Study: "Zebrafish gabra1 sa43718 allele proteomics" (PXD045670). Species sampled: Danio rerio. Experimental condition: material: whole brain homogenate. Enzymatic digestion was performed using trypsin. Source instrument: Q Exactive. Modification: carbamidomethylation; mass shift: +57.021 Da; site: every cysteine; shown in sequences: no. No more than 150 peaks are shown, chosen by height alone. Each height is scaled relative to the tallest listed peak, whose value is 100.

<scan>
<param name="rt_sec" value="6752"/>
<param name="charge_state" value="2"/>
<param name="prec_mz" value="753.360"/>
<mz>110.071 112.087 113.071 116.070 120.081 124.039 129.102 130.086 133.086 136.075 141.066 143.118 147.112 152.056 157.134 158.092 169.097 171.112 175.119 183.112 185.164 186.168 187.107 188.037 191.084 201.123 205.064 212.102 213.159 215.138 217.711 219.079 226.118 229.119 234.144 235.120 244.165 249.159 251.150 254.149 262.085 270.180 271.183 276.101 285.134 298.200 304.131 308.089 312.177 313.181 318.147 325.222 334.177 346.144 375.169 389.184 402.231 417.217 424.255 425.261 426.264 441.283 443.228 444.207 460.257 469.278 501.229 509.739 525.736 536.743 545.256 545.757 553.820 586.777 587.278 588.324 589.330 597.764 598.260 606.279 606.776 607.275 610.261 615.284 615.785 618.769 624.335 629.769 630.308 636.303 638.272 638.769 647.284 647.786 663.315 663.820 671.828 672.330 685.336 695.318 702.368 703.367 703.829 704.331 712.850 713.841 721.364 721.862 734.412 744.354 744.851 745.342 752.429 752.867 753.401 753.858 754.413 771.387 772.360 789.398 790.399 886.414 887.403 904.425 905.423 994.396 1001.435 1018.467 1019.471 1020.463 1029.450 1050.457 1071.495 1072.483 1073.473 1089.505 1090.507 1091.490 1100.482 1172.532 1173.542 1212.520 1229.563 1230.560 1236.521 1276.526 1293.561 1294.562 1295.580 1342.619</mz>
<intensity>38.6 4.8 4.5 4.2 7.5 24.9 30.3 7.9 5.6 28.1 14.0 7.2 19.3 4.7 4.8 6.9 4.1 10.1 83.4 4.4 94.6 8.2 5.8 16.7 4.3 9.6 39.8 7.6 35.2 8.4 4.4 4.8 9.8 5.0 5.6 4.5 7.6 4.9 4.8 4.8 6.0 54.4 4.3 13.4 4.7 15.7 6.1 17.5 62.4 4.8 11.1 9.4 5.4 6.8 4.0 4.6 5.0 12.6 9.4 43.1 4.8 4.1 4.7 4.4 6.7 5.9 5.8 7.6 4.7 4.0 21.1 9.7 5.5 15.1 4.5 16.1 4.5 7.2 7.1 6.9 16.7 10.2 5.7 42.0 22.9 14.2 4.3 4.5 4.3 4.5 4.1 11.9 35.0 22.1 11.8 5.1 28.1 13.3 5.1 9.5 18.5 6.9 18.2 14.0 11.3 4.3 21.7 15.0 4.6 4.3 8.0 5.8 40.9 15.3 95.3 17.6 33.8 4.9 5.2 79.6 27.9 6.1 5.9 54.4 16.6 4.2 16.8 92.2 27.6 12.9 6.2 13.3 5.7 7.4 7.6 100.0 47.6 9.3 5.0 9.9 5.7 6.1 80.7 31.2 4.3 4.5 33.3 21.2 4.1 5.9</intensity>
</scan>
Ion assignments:
110.07 → H immonium
112.09 → R-NH3 immonium
136.08 → Y immonium
143.12 → internal LG-CO
158.09 → y1-NH3
171.11 → internal LG
175.12 → y1
185.16 → a2
186.17 → a2 isotope
191.08 → internal M(+15.99)A-CO
205.06 → internal GM(+15.99)
213.16 → b2
219.08 → internal M(+15.99)A
251.15 → internal LH
270.18 → b3
271.18 → b3 isotope
276.10 → internal GM(+15.99)A
312.18 → y2
313.18 → y2 isotope
318.15 → internal LGM(+15.99)
389.18 → internal LGM(+15.99)A
417.22 → b4
424.26 → b5-CH4SO
425.26 → y3
426.26 → y3 isotope
444.21 → y7-NH3 2+
501.23 → y8-NH3 2+
509.74 → y8 2+
536.74 → y9-NH3 2+
545.26 → y9 2+
545.76 → y9 2+ isotope
586.78 → y10-CH4SO 2+
587.28 → y10-CH4SO 2+ isotope
588.32 → y4
589.33 → y4 isotope
610.26 → y10-NH3 2+
615.28 → y11-CH4SO 2+
615.79 → y11-CH4SO 2+ isotope
618.77 → y10 2+
638.77 → y11-NH3 2+
647.28 → y11 2+
647.79 → y11 2+ isotope
671.83 → y12-CH4SO 2+
672.33 → y12-CH4SO 2+ isotope
685.34 → y5-NH3
695.32 → y12-NH3 2+
702.37 → y5
703.37 → y5 isotope
703.83 → y12 2+
704.33 → y12 2+ isotope
721.36 → precursor-CH4SO 2+
721.86 → precursor-CH4SO 2+ isotope
744.35 → precursor-H2O 2+
744.85 → precursor-NH3 2+
771.39 → y6-H2O
789.40 → y6
790.40 → y6 isotope
886.41 → y7-H2O
887.40 → y7-NH3
904.43 → y7
905.42 → y7 isotope
1001.44 → y8-NH3
1018.47 → y8
1019.47 → y8 isotope
1071.50 → y9-H2O
1072.48 → y9-NH3
1089.51 → y9
1090.51 → y9 isotope
1229.56 → y11-CH4SO
1230.56 → y11-CH4SO isotope
1276.53 → y11-NH3
1293.56 → y11
1294.56 → y11 isotope
Suggested sequence: VLGM(+15.99)ANDSNYLHR
ID confidence: 0.99
Alternative assignments: n/a
Elemental formula: C63H100N20O21S
Theoretical neutral mass: 1504.7093 Da
Measured neutral mass: 1504.705 Da
Stretches of unproven order: none